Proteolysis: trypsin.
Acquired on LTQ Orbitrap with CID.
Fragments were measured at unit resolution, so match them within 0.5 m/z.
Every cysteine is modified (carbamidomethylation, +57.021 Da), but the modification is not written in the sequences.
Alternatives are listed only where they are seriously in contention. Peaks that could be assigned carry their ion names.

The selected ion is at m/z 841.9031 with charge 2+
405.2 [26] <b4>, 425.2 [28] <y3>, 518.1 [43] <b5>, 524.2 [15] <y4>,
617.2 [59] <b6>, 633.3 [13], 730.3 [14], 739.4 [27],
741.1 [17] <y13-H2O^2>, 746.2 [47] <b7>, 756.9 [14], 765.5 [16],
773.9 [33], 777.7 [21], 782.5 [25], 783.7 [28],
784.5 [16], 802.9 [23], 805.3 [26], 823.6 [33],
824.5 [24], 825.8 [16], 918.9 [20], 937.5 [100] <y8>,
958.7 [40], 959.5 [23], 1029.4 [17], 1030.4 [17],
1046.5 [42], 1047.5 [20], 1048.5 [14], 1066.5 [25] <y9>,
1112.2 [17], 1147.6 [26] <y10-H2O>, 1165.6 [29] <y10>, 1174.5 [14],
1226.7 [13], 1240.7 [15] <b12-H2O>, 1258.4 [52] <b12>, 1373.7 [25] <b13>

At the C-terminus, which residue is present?
Lysine, written K.

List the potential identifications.
(+42.01)-AAYGIVESPDNVDYK (near certain)

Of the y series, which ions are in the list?
y3, y4, y8, y9 and y10.